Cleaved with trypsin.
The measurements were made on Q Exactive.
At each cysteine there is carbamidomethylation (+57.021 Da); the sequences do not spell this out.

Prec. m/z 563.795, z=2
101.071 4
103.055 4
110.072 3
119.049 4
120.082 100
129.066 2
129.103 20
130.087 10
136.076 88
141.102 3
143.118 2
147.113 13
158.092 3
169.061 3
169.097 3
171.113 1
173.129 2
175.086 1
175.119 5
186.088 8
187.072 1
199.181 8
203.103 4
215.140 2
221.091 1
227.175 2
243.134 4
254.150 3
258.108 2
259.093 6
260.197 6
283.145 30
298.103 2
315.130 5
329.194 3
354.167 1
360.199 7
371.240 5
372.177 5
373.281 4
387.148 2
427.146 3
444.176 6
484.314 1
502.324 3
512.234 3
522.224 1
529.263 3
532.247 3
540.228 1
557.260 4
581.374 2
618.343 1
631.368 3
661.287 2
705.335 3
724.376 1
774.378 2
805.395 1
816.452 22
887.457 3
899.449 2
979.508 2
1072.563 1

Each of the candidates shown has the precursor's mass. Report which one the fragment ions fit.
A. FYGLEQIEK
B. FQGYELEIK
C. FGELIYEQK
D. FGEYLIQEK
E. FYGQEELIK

E = FYGQEELIK. Totals of matched b and y ions: 3 for A, 5 for B, 2 for C, 2 for D and 7 for E.

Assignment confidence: 99%
Fragment assignments: 101.071 (imm. Q), 120.082 (imm. F), 129.103 (y(1)-H2O), 130.087 (y(1)-NH3), 136.076 (imm. Y), 147.113 (y(1)), 158.092 (int(GQ-CO)), 186.088 (int(GQ)), 199.181 (int(LI-CO)), 215.140 (int(EL-CO)), 221.091 (int(YG)), 227.175 (int(LI)), 243.134 (int(EL)), 258.108 (int(QE)), 259.093 (int(EE)), 260.197 (y(2)), 283.145 (a(2)), 315.130 (int(GQE)), 354.167 (int(EEL-H2O)), 372.177 (int(EEL)), 373.281 (y(3)), 444.176 (int(GQEE)), 484.314 (y(4)-H2O), 502.324 (y(4)), 631.368 (y(5)), 816.452 (y(7)), 979.508 (y(8))